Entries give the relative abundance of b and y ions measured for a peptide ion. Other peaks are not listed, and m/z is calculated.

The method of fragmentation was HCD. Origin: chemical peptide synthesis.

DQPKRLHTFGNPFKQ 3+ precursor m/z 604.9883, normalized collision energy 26
mz=147.076; relInt=1000; annotation=y1
mz=244.093; relInt=200; annotation=b2
mz=275.171; relInt=209; annotation=y2
mz=438.246; relInt=94; annotation=b7++
mz=488.770; relInt=40; annotation=b8++
mz=519.293; relInt=60; annotation=y4
mz=562.304; relInt=84; annotation=b9++
mz=590.815; relInt=78; annotation=b10++
mz=647.836; relInt=499; annotation=b11++
mz=690.357; relInt=62; annotation=y6
mz=696.363; relInt=120; annotation=b12++
mz=736.910; relInt=38; annotation=y12++
mz=769.897; relInt=656; annotation=b13++
mz=785.436; relInt=587; annotation=y13++
mz=833.944; relInt=477; annotation=b14++
mz=837.425; relInt=34; annotation=y7
mz=875.485; relInt=44; annotation=b7
mz=938.473; relInt=34; annotation=y8
mz=1294.665; relInt=25; annotation=b11

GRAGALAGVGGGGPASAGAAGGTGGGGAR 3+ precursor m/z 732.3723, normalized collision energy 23
mz=175.119; relInt=77; annotation=y1
mz=380.688; relInt=55; annotation=y10++
mz=413.226; relInt=48; annotation=b5
mz=417.220; relInt=61; annotation=y5
mz=474.242; relInt=159; annotation=y6
mz=480.236; relInt=42; annotation=y13++
mz=491.265; relInt=47; annotation=b13++
mz=523.752; relInt=50; annotation=y14++
mz=539.791; relInt=42; annotation=b14++
mz=575.310; relInt=190; annotation=b15++
mz=597.347; relInt=95; annotation=b7
mz=607.797; relInt=182; annotation=y16++
mz=618.826; relInt=273; annotation=b16++
mz=632.311; relInt=322; annotation=y8
mz=636.308; relInt=131; annotation=y17++
mz=654.344; relInt=209; annotation=b17++
mz=654.368; relInt=209; annotation=b8
mz=682.855; relInt=316; annotation=b18++
mz=689.333; relInt=1000; annotation=y9
mz=718.374; relInt=473; annotation=b19++
mz=721.840; relInt=91; annotation=y20++
mz=753.437; relInt=170; annotation=b9
mz=753.892; relInt=372; annotation=b20++
mz=760.370; relInt=615; annotation=y10
mz=782.403; relInt=168; annotation=b21++
mz=831.407; relInt=172; annotation=y11
mz=888.428; relInt=607; annotation=y12
mz=924.501; relInt=83; annotation=b12
mz=959.465; relInt=209; annotation=y13
mz=975.480; relInt=60; annotation=b27++
mz=981.522; relInt=189; annotation=b13
mz=1046.497; relInt=154; annotation=y14
mz=1149.612; relInt=70; annotation=b15
mz=1214.587; relInt=64; annotation=y16

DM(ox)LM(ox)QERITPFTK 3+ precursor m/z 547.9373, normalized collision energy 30
mz=147.113; relInt=237; annotation=y1
mz=248.160; relInt=211; annotation=y2
mz=263.070; relInt=445; annotation=b2
mz=376.154; relInt=67; annotation=b3
mz=395.229; relInt=23; annotation=y3
mz=431.761; relInt=81; annotation=y7++
mz=468.699; relInt=35; annotation=b7++
mz=492.282; relInt=222; annotation=y4
mz=496.282; relInt=78; annotation=y8++
mz=560.311; relInt=254; annotation=y9++
mz=593.329; relInt=57; annotation=y5
mz=633.829; relInt=698; annotation=y10++
mz=690.371; relInt=1000; annotation=y11++
mz=1119.616; relInt=22; annotation=y9

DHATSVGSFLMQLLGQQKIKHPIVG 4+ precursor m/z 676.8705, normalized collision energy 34
mz=127.050; relInt=35; annotation=b2++
mz=175.108; relInt=386; annotation=y2
mz=253.093; relInt=896; annotation=b2
mz=288.192; relInt=54; annotation=y3
mz=324.130; relInt=656; annotation=b3
mz=334.654; relInt=44; annotation=b7++
mz=378.170; relInt=133; annotation=b8++
mz=385.245; relInt=1000; annotation=y4
mz=402.244; relInt=15; annotation=y11+++
mz=425.178; relInt=415; annotation=b4
mz=451.704; relInt=114; annotation=b9++
mz=508.246; relInt=102; annotation=b10++
mz=510.322; relInt=21; annotation=y9++
mz=512.210; relInt=360; annotation=b5
mz=522.303; relInt=237; annotation=y5
mz=573.766; relInt=18; annotation=b11++
mz=602.862; relInt=233; annotation=y11++
mz=611.278; relInt=282; annotation=b6
mz=650.398; relInt=139; annotation=y6
mz=659.404; relInt=263; annotation=y12++
mz=668.300; relInt=366; annotation=b7
mz=715.946; relInt=256; annotation=y13++
mz=755.332; relInt=564; annotation=b8
mz=763.482; relInt=100; annotation=y7
mz=779.975; relInt=191; annotation=y14++
mz=845.495; relInt=305; annotation=y15++
mz=891.577; relInt=79; annotation=y8
mz=902.400; relInt=351; annotation=b9
mz=1015.484; relInt=235; annotation=b10
mz=1019.636; relInt=49; annotation=y9
mz=1146.525; relInt=27; annotation=b11
mz=1204.716; relInt=92; annotation=y11

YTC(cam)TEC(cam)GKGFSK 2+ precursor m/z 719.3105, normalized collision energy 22
mz=147.113; relInt=79; annotation=y1
mz=234.145; relInt=153; annotation=y2
mz=265.118; relInt=150; annotation=b2
mz=381.213; relInt=41; annotation=y3
mz=425.149; relInt=99; annotation=b3
mz=438.235; relInt=230; annotation=y4
mz=526.197; relInt=52; annotation=b4
mz=587.255; relInt=1000; annotation=y10++
mz=623.351; relInt=106; annotation=y6
mz=637.779; relInt=476; annotation=y11++
mz=646.258; relInt=47; annotation=b11++
mz=655.239; relInt=87; annotation=b5
mz=783.382; relInt=254; annotation=y7
mz=815.270; relInt=49; annotation=b6
mz=912.424; relInt=157; annotation=y8
mz=1000.386; relInt=107; annotation=b8
mz=1013.472; relInt=311; annotation=y9
mz=1173.503; relInt=282; annotation=y10
mz=1204.476; relInt=169; annotation=b10
mz=1291.508; relInt=110; annotation=b11

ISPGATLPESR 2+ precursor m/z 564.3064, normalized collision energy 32
mz=175.119; relInt=16; annotation=y1
mz=201.123; relInt=54; annotation=b2
mz=262.151; relInt=90; annotation=y2
mz=298.176; relInt=1; annotation=b3
mz=355.198; relInt=7; annotation=b4
mz=391.194; relInt=9; annotation=y3
mz=426.235; relInt=11; annotation=b5
mz=464.248; relInt=1000; annotation=y9++
mz=488.246; relInt=363; annotation=y4
mz=507.764; relInt=41; annotation=y10++
mz=527.282; relInt=9; annotation=b6
mz=601.330; relInt=112; annotation=y5
mz=640.366; relInt=5; annotation=b7
mz=702.378; relInt=214; annotation=y6
mz=773.415; relInt=133; annotation=y7
mz=830.437; relInt=284; annotation=y8
mz=927.489; relInt=168; annotation=y9
mz=1014.521; relInt=22; annotation=y10

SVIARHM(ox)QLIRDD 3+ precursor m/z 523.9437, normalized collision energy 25
mz=134.045; relInt=35; annotation=y1
mz=187.108; relInt=157; annotation=b2
mz=300.192; relInt=23; annotation=b3
mz=332.698; relInt=27; annotation=b6++
mz=406.216; relInt=38; annotation=b7++
mz=453.721; relInt=71; annotation=y7++
mz=470.245; relInt=18; annotation=b8++
mz=522.251; relInt=17; annotation=y8++
mz=526.787; relInt=25; annotation=b9++
mz=600.301; relInt=44; annotation=y9++
mz=631.341; relInt=32; annotation=y5
mz=635.820; relInt=311; annotation=y10++
mz=664.389; relInt=34; annotation=b6
mz=692.362; relInt=1000; annotation=y11++
mz=759.400; relInt=22; annotation=y6
mz=906.435; relInt=57; annotation=y7

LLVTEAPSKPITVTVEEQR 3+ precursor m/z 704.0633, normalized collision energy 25
mz=175.119; relInt=70; annotation=y1
mz=227.175; relInt=950; annotation=b2
mz=303.178; relInt=64; annotation=y2
mz=326.244; relInt=208; annotation=b3
mz=381.193; relInt=95; annotation=y6++
mz=427.292; relInt=60; annotation=b4
mz=430.727; relInt=54; annotation=y7++
mz=432.220; relInt=88; annotation=y3
mz=518.805; relInt=64; annotation=b10++
mz=556.334; relInt=71; annotation=b5
mz=561.263; relInt=351; annotation=y4
mz=627.371; relInt=253; annotation=b6
mz=660.331; relInt=309; annotation=y5
mz=742.409; relInt=812; annotation=y13++
mz=761.379; relInt=425; annotation=y6
mz=777.928; relInt=625; annotation=y14++
mz=842.449; relInt=511; annotation=y15++
mz=860.447; relInt=174; annotation=y7
mz=892.973; relInt=1000; annotation=y16++
mz=942.507; relInt=845; annotation=y17++
mz=961.495; relInt=121; annotation=y8
mz=999.049; relInt=64; annotation=y18++
mz=1171.632; relInt=141; annotation=y10

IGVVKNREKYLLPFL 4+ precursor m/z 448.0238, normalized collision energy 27
mz=132.102; relInt=1000; annotation=y1
mz=171.113; relInt=140; annotation=b2
mz=270.181; relInt=108; annotation=b3
mz=279.170; relInt=76; annotation=y2
mz=369.250; relInt=35; annotation=b4
mz=376.223; relInt=29; annotation=y3
mz=434.263; relInt=19; annotation=b11+++
mz=448.769; relInt=53; annotation=b8++
mz=471.957; relInt=149; annotation=b12+++
mz=474.282; relInt=28; annotation=y11+++
mz=504.308; relInt=580; annotation=b13+++
mz=512.817; relInt=20; annotation=b9++
mz=553.331; relInt=181; annotation=b14+++
mz=594.348; relInt=50; annotation=b10++
mz=650.890; relInt=347; annotation=b11++
mz=707.432; relInt=385; annotation=b12++
mz=710.919; relInt=22; annotation=y11++
mz=765.455; relInt=22; annotation=y6
mz=767.489; relInt=23; annotation=b7

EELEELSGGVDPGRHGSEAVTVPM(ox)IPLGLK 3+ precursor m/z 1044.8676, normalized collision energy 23
mz=147.113; relInt=10; annotation=y1
mz=259.092; relInt=26; annotation=b2
mz=260.197; relInt=4; annotation=y2
mz=317.218; relInt=7; annotation=y3
mz=372.177; relInt=28; annotation=b3
mz=501.219; relInt=12; annotation=b4
mz=527.355; relInt=29; annotation=y5
mz=630.262; relInt=22; annotation=b5
mz=743.346; relInt=13; annotation=b6
mz=803.379; relInt=13; annotation=b15++
mz=830.378; relInt=11; annotation=b7
mz=884.527; relInt=64; annotation=y8
mz=939.927; relInt=9; annotation=b18++
mz=944.421; relInt=6; annotation=b9
mz=975.445; relInt=15; annotation=b19++
mz=983.596; relInt=6; annotation=y9
mz=988.043; relInt=129; annotation=y19++
mz=1024.980; relInt=17; annotation=b20++
mz=1043.489; relInt=6; annotation=b10
mz=1045.557; relInt=1000; annotation=y20++
mz=1075.503; relInt=8; annotation=b21++
mz=1084.643; relInt=24; annotation=y10
mz=1123.602; relInt=6; annotation=y22++
mz=1125.038; relInt=14; annotation=b22++
mz=1152.112; relInt=14; annotation=y23++
mz=1158.516; relInt=33; annotation=b11
mz=1195.628; relInt=23; annotation=y24++
mz=1252.171; relInt=12; annotation=y25++
mz=1303.624; relInt=9; annotation=b25++
mz=1316.692; relInt=7; annotation=y26++
mz=1527.845; relInt=5; annotation=y15

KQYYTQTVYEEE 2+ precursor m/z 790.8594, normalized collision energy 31
mz=148.060; relInt=855; annotation=y1
mz=257.161; relInt=110; annotation=b2
mz=277.103; relInt=469; annotation=y2
mz=406.146; relInt=135; annotation=y3
mz=406.701; relInt=14; annotation=b6++
mz=420.224; relInt=217; annotation=b3
mz=457.224; relInt=132; annotation=b7++
mz=506.759; relInt=36; annotation=b8++
mz=569.209; relInt=241; annotation=y4
mz=583.287; relInt=295; annotation=b4
mz=588.290; relInt=30; annotation=b9++
mz=668.277; relInt=20; annotation=y5
mz=684.335; relInt=190; annotation=b5
mz=769.325; relInt=15; annotation=y6
mz=812.394; relInt=249; annotation=b6
mz=913.441; relInt=462; annotation=b7
mz=1012.510; relInt=1000; annotation=b8
mz=1175.573; relInt=318; annotation=b9
mz=1304.616; relInt=206; annotation=b10
mz=1433.658; relInt=54; annotation=b11

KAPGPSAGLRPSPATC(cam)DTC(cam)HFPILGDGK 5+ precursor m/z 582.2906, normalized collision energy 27
mz=147.113; relInt=117; annotation=y1
mz=200.139; relInt=144; annotation=b2
mz=204.134; relInt=391; annotation=y2
mz=245.137; relInt=36; annotation=y5++
mz=269.653; relInt=37; annotation=b6++
mz=305.171; relInt=40; annotation=b7++
mz=319.161; relInt=31; annotation=y3
mz=333.682; relInt=28; annotation=b8++
mz=350.205; relInt=244; annotation=y7++
mz=354.214; relInt=285; annotation=b4
mz=376.183; relInt=297; annotation=y4
mz=415.541; relInt=20; annotation=y11+++
mz=423.740; relInt=52; annotation=y8++
mz=463.593; relInt=81; annotation=b15+++
mz=468.275; relInt=62; annotation=b10++
mz=489.267; relInt=451; annotation=y5
mz=492.269; relInt=27; annotation=y9++
mz=507.227; relInt=123; annotation=y13+++
mz=538.298; relInt=114; annotation=b6
mz=540.910; relInt=161; annotation=y14+++
mz=560.317; relInt=938; annotation=b12++
mz=572.284; relInt=163; annotation=y10++
mz=596.940; relInt=49; annotation=y16+++
mz=602.351; relInt=101; annotation=y6
mz=609.336; relInt=41; annotation=b7
mz=622.808; relInt=298; annotation=y11++
mz=644.362; relInt=1000; annotation=b14++
mz=666.357; relInt=71; annotation=b8
mz=680.322; relInt=646; annotation=y12++
mz=687.991; relInt=118; annotation=b20+++
mz=694.886; relInt=265; annotation=b15++
mz=699.404; relInt=589; annotation=y7
mz=737.014; relInt=185; annotation=b21+++
mz=760.337; relInt=527; annotation=y13++
mz=767.037; relInt=287; annotation=y21+++
mz=790.716; relInt=193; annotation=y22+++
mz=807.060; relInt=77; annotation=b23+++
mz=810.861; relInt=377; annotation=y14++
mz=819.727; relInt=153; annotation=y23+++
mz=846.472; relInt=85; annotation=y8
mz=983.531; relInt=39; annotation=y9

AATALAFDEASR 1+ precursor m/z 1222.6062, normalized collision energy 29
mz=175.119; relInt=172; annotation=y1
mz=244.129; relInt=16; annotation=b3
mz=262.151; relInt=33; annotation=y2
mz=315.166; relInt=54; annotation=b4
mz=333.188; relInt=232; annotation=y3
mz=428.250; relInt=103; annotation=b5
mz=462.231; relInt=1000; annotation=y4
mz=499.287; relInt=111; annotation=b6
mz=577.258; relInt=75; annotation=y5
mz=646.356; relInt=34; annotation=b7
mz=724.326; relInt=35; annotation=y6
mz=761.383; relInt=33; annotation=b8
mz=795.363; relInt=52; annotation=y7
mz=890.425; relInt=64; annotation=b9
mz=908.447; relInt=26; annotation=y8
mz=961.463; relInt=40; annotation=b10
mz=979.484; relInt=42; annotation=y9
mz=1048.495; relInt=15; annotation=b11
mz=1080.532; relInt=37; annotation=y10